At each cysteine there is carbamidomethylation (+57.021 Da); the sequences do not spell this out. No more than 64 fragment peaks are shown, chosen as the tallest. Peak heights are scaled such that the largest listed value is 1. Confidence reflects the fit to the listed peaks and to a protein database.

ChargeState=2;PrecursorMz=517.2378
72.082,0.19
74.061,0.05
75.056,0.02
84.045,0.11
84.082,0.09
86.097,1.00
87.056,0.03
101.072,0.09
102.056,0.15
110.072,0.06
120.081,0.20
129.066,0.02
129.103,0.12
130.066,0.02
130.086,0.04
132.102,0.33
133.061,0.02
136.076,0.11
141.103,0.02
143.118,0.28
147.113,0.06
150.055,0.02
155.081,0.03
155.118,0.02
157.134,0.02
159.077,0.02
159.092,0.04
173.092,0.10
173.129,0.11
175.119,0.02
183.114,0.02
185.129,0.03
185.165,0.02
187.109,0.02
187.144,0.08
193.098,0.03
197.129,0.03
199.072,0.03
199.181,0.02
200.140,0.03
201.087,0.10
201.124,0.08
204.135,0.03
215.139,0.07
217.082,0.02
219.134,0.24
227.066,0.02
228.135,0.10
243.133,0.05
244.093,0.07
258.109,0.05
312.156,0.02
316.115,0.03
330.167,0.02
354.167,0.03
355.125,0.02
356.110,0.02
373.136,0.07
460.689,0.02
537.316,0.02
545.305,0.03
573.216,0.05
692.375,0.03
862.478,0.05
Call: AEDQELESL
Match confidence: 0.98
Lower-ranked matches: none in contention
Formula: C42H68N10O20
Calculated mass: 1032.4611 Da
Mass error: -0.1 ppm
Measured neutral mass: 1032.461 Da
Termini: one end was not made by the enzyme
Interpreted peaks: 84.045 imm. E-H2O, 86.097 imm. L/I, 101.072 imm. Q, 102.056 imm. E, 132.102 y1, 173.092 a2, 201.087 b2, 201.124 y2-H2O, 219.134 y2, 316.115 b3, 330.167 y3-H2O, 355.125 internal EDQ-H2O, 373.136 internal EDQ, 573.216 b5

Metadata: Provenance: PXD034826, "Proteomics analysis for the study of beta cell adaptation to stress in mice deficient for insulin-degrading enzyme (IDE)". Organism of origin: Mus musculus. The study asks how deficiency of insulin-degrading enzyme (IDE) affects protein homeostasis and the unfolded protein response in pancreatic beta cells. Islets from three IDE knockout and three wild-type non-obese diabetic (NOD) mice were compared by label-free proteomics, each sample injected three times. Experimental condition: strain: NOD; material: pancreatic islets. Proteins were cut into peptides with trypsin. Instrument used: timsTOF. Where isotope peaks gave a fragment's charge, it was converted to its singly charged m/z.